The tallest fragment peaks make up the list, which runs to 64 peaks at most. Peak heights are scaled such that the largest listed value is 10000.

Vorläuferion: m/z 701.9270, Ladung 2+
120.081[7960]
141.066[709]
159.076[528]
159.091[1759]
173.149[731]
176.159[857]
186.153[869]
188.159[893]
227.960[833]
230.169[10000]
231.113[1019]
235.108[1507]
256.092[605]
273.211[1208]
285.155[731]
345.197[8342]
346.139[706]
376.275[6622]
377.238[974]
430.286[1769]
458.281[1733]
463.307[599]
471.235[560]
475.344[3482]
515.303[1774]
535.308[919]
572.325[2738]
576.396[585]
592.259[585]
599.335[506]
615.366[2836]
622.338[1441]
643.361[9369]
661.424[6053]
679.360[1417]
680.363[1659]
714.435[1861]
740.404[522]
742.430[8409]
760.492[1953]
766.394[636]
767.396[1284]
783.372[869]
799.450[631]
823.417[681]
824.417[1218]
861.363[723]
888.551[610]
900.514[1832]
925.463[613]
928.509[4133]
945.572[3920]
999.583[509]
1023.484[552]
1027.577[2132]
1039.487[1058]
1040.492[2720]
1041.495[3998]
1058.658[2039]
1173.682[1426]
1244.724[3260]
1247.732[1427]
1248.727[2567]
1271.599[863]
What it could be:
* [TMT6plex]-DIGGAVWVK[TMT6plex] [0.99]
Modified residues: a TMT 6/10/11-plex tag on the N-terminus and a TMT 6/10/11-plex tag on K9 | Molecular formula: C60[13C]8H109N13[15N]2O16 | Theoretical neutral mass: 1401.8386 Da | Error: +0.6 ppm | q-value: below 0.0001 | Source protein: Bent, isoform F (bt, D1YSG0) | Residues: 7191-7199 | Taxon: Drosophila melanogaster | Neutral mass: 1401.839 Da | Residues the ladder does not order: none
Fragment annotation:
120.081[7960] unassigned
141.066[709] unassigned
159.076[528] unassigned
159.091[1759] immonium W
173.149[731] unassigned
176.159[857] unassigned
186.153[869] unassigned
188.159[893] unassigned
227.960[833] unassigned
230.169[10000] cleaved tag
231.113[1019] unassigned
235.108[1507] unassigned
256.092[605] unassigned
273.211[1208] unassigned
285.155[731] internal-GGAV
345.197[8342] b1
346.139[706] unassigned
376.275[6622] y1
377.238[974] unassigned
430.286[1769] a2
458.281[1733] b2
463.307[599] unassigned
471.235[560] unassigned
475.344[3482] y2
515.303[1774] b3
535.308[919] unassigned
572.325[2738] b4
576.396[585] unassigned
592.259[585] unassigned
599.335[506] unassigned
615.366[2836] a5
622.338[1441] unassigned
643.361[9369] b5
661.424[6053] y3
679.360[1417] unassigned
680.363[1659] unassigned
714.435[1861] a6
740.404[522] unassigned
742.430[8409] b6
760.492[1953] y4
766.394[636] unassigned
767.396[1284] unassigned
783.372[869] unassigned
799.450[631] unassigned
823.417[681] unassigned
824.417[1218] unassigned
861.363[723] unassigned
888.551[610] y6
900.514[1832] a7
925.463[613] unassigned
928.509[4133] b7
945.572[3920] y7
999.583[509] a8
1023.484[552] unassigned
1027.577[2132] b8
1039.487[1058] unassigned
1040.492[2720] unassigned
1041.495[3998] unassigned
1058.658[2039] y8
1173.682[1426] unassigned
1244.724[3260] unassigned
1247.732[1427] unassigned
1248.727[2567] unassigned
1271.599[863] unassigned

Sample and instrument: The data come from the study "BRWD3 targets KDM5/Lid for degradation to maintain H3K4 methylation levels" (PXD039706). Species: Drosophila melanogaster. The sample: material: embryos; time: 18-24 h after egg laying; extract: anti-HA immunoprecipitation; mixed conditions: BRWD3-HA IP and Oregon-R control IP, 3 replicates each. Cleavage enzyme: trypsin. Precursors were fragmented using HCD; instrument: Orbitrap Fusion.